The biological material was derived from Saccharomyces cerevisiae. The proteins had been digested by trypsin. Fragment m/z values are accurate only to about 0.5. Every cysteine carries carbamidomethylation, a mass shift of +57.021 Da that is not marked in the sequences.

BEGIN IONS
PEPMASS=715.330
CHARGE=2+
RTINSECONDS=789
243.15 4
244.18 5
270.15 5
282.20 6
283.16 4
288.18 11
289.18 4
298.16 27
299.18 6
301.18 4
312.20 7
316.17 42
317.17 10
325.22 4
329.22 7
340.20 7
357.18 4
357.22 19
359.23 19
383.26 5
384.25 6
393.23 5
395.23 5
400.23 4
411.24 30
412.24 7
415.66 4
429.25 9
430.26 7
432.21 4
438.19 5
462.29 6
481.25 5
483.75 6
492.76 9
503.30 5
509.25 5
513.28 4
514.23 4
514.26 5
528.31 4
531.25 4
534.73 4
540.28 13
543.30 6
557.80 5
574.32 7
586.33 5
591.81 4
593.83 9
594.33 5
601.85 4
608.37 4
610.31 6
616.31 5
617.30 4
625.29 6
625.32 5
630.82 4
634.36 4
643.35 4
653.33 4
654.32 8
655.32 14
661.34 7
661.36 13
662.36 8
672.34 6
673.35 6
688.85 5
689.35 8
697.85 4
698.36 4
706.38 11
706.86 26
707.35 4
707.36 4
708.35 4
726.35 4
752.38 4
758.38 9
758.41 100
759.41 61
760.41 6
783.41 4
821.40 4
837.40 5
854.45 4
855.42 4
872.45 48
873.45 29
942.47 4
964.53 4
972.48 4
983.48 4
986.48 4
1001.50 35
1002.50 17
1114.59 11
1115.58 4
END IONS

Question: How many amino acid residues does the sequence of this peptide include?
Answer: The peptide has 12 residues.

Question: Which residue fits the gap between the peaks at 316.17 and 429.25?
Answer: Here the gap is 113.08, a match for leucine or isoleucine (L/I) with its residue mass of 113.08.

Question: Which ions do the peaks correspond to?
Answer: 359.23 -> y3 +PDK | 574.32 -> y5 +NT | 661.36 -> y6 +S | 758.41 -> y7 +P | 872.45 -> y8 +N | 1001.50 -> y9 +E | 1114.59 -> y10 +L | 316.17 -> b2 +EW | 429.25 -> b3 +L | 672.34 -> b5 +EN | 244.18 -> y2-H2O | 643.35 -> y6-H2O | 854.45 -> y8-H2O | 983.48 -> y9-H2O | 298.16 -> b2-H2O | 411.24 -> b3-H2O | 540.28 -> b4-H2O | 654.32 -> b5-H2O | 655.32 -> b5-NH3 | 752.38 -> b6-NH3 | 288.18 -> a2 | 706.38 -> precursor-H2O 2+ | 412.24 -> b3-H2O iso1 | 759.41 -> y7 iso1 | 873.45 -> y8 iso1 | 1002.50 -> y9 iso1 | 1115.58 -> y10 iso1

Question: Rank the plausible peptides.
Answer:
  EWLENPSNTPDK (99%)

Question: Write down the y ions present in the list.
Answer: y3, y5, y6, y7, y8, y9 and y10.

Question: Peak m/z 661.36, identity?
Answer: Ion: y6. m/z: 661.36. Corresponds to the last 6 residues (SNTPDK), charge 1+.

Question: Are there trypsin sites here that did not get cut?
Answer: None were missed.

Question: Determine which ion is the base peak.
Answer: The ion observed at m/z 758.41 is y7. It represents the last 7 residues (PSNTPDK), charge 1+.